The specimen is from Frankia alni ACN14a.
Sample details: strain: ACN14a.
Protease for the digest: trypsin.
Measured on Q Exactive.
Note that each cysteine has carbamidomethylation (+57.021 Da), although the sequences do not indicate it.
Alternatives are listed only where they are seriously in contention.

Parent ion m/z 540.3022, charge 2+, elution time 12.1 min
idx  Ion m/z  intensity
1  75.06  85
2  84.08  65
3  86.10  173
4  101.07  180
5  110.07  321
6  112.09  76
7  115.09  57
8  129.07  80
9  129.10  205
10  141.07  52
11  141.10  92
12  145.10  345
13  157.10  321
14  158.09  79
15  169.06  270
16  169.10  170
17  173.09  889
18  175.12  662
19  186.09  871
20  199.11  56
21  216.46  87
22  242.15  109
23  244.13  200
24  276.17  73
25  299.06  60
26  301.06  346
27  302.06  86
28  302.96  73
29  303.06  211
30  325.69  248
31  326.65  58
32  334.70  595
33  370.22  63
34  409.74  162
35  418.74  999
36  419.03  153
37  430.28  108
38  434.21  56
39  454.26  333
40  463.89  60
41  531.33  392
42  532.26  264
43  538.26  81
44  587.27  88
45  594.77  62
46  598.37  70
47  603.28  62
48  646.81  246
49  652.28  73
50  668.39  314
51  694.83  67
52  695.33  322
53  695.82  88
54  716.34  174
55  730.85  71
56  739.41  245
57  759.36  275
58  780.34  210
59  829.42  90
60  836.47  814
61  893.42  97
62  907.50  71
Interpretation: TAAPAHTAAIR
Estimated confidence: secure, 99%
Formula: C46H78N16O14 | Theoretical neutral mass: 1078.5883 Da | Explained intensity: 55% | Cleavages seen: 7 of 10 | From protein: GntR-family transcriptional regulator (FRAAL5259, Q0RF58) | Protein positions: 94-104 | Organism: Frankia alni | Measured neutral mass: 1078.590 Da | Residues the ladder does not order: T1-A2, A8-I10
Peak assignments:
m/z 418.74: y8++
m/z 173.09: b2
m/z 836.47: y8
m/z 175.12: y1
m/z 334.70: y6++
m/z 531.33: y5
m/z 145.10: a2
m/z 454.26: y9++
m/z 110.07: immonium H
m/z 668.39: y6
m/z 325.69: y6-H2O++
m/z 739.41: y7
m/z 244.13: b3
m/z 86.10: immonium L/I
m/z 169.10: internal AP
m/z 409.74: y8-H2O++
m/z 430.28: y4
m/z 141.10: internal AP-CO
m/z 158.09: y1-NH3
m/z 112.09: immonium R-NH3
m/z 907.50: y9
m/z 370.22: y7++